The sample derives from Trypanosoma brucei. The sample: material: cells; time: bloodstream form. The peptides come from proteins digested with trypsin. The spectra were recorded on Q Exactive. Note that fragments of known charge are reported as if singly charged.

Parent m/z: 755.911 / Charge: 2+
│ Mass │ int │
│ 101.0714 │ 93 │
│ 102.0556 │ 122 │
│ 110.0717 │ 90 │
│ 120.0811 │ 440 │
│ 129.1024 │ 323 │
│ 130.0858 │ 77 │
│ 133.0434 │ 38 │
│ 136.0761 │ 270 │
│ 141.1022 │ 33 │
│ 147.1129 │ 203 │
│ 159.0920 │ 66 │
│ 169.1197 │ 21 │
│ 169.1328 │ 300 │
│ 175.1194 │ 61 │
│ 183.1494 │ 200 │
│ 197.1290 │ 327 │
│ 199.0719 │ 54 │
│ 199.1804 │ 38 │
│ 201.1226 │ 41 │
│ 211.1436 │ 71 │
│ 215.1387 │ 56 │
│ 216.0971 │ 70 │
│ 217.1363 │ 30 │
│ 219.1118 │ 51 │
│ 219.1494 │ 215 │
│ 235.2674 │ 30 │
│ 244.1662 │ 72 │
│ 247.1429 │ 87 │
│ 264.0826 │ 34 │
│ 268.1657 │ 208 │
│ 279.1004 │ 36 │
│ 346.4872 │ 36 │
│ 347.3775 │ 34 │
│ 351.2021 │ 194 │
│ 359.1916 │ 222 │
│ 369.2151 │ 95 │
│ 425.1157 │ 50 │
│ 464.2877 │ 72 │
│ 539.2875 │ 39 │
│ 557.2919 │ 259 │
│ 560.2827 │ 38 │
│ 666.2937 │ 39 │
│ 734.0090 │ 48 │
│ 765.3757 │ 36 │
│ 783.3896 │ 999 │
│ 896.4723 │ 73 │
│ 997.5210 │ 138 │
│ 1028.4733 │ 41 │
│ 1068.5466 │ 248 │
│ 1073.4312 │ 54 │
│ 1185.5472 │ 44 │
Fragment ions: 147.1129: y_1+, 359.1916: y_3+, 557.2919: y_5+, 783.3896: y_7+, 896.4723: y_8+, 997.5210: y_9+, 1068.5466: y_10+, 247.1429: b_2+, 129.1024: y_1-H2O+, 130.0858: y_1-NH3+, 539.2875: y_5-H2O+, 765.3757: y_7-H2O+, 219.1494: a_2+, 169.1328: int(PV-CO), 183.1494: int(IP-CO), 197.1290: int(PV), 211.1436: int(IP), 215.1387: int(TI), 268.1657: int(PVA), 369.2151: int(PVAT), 102.0556: E immonium, 120.0811: F immonium
Plausible peptides:
1. VFPVATIPEPTPDK, very strong
Monoisotopic mass: 1509.8079 Da
Cleavages seen: 8 of 13
Organism: Trypanosoma brucei
Observed mass: 1509.807 Da